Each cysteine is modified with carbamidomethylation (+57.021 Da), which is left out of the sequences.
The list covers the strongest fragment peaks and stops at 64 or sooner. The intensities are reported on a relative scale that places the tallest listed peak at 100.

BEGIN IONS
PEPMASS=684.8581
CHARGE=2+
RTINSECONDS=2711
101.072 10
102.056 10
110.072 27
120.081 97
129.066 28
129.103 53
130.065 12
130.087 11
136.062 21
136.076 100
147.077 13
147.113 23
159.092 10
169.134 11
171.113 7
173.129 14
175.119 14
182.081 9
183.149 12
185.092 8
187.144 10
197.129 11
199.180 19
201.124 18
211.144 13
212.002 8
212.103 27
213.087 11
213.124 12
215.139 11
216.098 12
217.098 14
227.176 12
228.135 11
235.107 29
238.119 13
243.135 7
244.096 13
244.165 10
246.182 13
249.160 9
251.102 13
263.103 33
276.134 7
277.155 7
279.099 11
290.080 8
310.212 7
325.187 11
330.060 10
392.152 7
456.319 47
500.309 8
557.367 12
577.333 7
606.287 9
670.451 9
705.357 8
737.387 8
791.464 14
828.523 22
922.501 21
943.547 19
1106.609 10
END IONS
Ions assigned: 147.113 [y1], 246.182 [y2], 456.319 [y4], 557.367 [y5], 670.451 [y6], 828.523 [y8], 943.547 [y9], 1106.609 [y10], 263.103 [b2], 129.103 [y1-H2O], 130.087 [y1-NH3], 235.107 [a2], 310.212 [int PIV], 120.081 [imm(F)], 136.076 [imm(Y)]
Rank 1: FDYDGTLTPIVK (0.99)
Chemical formula: C64H97N13O20 | Calculated monoisotopic mass: 1367.6973 Da | Explained intensity: 45% | Backbone bonds with an ion: 8 of 11 | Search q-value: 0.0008 | Organism: Saccharomyces cerevisiae | Neutral mass: 1367.702 Da | Specificity: one end was not made by the enzyme

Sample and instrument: The sample is from Saccharomyces cerevisiae. Sample conditions: material: affinity-purified protein complexes from cell lysate; medium: YPD rich medium; time: grown to OD600 1.0; extract: anti-FLAG or IgG bead affinity purification, on-bead trypsin digest. Proteins were subjected to digestion with trypsin. The instrument was Q Exactive HF, and the fragmentation method was HCD.